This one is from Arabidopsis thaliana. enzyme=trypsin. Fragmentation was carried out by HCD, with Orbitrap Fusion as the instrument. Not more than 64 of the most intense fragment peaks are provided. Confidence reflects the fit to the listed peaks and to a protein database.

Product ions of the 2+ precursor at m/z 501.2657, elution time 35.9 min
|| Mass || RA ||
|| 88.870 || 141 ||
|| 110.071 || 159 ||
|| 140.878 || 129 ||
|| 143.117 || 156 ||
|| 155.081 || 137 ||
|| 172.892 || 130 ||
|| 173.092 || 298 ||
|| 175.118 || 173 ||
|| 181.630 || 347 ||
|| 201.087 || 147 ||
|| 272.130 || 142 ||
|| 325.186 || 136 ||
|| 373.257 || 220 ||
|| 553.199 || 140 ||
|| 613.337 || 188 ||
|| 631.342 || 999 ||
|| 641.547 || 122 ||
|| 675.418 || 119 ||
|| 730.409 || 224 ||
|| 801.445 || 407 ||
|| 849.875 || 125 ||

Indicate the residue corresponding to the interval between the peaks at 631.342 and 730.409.
With a residue mass of 99.068, valine (V) matches the gap of 99.067.

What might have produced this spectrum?
EAAVEEVVR - 0.98

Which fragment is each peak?
173.092 -> a2 | 175.118 -> y1 | 201.087 -> b2 | 373.257 -> y3 | 613.337 -> y5-H2O | 631.342 -> y5 | 730.409 -> y6 | 801.445 -> y7

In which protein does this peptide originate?
Probable glutamyl endopeptidase, chloroplastic (GEP, Q8VZF3), residues 757 to 765; it is shared, with other genes numbering 4.